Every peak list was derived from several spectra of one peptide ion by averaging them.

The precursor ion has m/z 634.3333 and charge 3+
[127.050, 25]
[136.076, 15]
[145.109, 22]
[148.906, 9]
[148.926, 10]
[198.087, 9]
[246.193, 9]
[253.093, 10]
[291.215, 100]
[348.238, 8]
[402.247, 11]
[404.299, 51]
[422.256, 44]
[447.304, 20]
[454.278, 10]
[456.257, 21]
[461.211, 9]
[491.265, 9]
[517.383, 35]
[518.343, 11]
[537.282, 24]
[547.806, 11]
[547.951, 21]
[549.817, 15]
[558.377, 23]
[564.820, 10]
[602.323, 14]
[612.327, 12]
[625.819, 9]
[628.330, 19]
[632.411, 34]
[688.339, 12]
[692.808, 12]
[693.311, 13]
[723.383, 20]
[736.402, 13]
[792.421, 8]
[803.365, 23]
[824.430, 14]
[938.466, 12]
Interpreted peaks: 291.215: y1 +K(itraq4) | 404.299: y2 +L | 517.383: y3 +I | 632.411: y4 +D | 549.817: y8^2 | 688.339: b5 | 803.365: b6 +D | 692.808: b11^2 | 628.330: precursor-H2O^3 | 145.109: tag ion | 693.311: b11^2 M+1
First choice: (itraq4)-INNSDDLTDHDILK(itraq4) - high, 90%
Calculated monoisotopic mass: 1899.9782 Da
Intensity explained: 45%
Cleavages seen: 6 of 13
Residues the ladder does not order: I1-D5, L7-H10

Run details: The biological material was derived from Plasmodium falciparum. Note that fragmentation was by HCD.